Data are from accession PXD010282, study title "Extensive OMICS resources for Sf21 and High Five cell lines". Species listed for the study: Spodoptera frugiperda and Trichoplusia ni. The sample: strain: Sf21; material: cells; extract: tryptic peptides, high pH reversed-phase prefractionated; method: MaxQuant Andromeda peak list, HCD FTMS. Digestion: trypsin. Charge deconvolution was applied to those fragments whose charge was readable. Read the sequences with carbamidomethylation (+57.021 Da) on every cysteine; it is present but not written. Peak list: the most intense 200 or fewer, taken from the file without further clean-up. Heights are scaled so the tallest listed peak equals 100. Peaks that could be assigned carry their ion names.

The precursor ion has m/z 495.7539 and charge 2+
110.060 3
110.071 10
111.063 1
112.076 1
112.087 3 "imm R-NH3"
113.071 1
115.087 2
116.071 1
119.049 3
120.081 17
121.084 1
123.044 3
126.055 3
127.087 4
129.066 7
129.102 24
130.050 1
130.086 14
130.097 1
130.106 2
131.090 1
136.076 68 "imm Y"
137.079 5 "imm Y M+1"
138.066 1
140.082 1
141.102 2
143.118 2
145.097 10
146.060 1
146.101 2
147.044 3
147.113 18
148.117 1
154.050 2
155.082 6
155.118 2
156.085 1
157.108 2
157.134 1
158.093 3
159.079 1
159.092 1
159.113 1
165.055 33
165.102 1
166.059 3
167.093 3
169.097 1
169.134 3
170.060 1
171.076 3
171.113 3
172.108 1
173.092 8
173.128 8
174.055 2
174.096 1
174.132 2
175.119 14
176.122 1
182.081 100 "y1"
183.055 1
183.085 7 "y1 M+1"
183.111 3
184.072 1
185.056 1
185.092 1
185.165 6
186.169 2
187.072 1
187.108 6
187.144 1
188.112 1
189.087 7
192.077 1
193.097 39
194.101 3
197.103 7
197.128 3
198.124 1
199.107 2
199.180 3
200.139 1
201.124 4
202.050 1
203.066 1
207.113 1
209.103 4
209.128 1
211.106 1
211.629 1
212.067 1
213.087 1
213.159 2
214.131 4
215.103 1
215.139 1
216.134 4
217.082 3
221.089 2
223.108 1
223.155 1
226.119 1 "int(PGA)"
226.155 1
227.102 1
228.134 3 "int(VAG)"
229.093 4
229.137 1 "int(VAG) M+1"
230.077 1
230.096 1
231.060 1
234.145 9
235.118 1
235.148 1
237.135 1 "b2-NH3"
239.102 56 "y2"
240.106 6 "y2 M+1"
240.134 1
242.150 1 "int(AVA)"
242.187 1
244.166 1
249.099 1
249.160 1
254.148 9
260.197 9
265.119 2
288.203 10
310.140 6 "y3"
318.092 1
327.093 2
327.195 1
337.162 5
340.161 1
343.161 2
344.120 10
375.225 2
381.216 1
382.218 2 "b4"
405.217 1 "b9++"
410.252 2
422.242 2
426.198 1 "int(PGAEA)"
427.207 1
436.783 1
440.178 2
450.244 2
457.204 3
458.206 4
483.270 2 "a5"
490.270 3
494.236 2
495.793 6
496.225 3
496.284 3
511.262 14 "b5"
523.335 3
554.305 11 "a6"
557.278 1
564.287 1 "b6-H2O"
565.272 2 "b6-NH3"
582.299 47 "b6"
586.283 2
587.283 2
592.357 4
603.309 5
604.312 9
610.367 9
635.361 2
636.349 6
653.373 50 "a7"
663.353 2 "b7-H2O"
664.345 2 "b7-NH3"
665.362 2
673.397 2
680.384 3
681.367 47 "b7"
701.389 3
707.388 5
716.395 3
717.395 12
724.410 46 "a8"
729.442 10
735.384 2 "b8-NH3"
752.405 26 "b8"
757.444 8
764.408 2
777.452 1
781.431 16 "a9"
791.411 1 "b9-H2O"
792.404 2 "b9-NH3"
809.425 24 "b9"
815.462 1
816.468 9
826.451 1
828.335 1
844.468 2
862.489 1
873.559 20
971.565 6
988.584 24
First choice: RPGAEAVAGY [almost certain]
Monoisotopic mass: 989.4930 Da
Intensity explained: 46%
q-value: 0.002
Protein match: SFRICE_002781 (LOC118262911, A0A2H1WBC0)
Residues: 68-77
Termini: one end was not made by the enzyme
Stretches of unproven order: R1-A4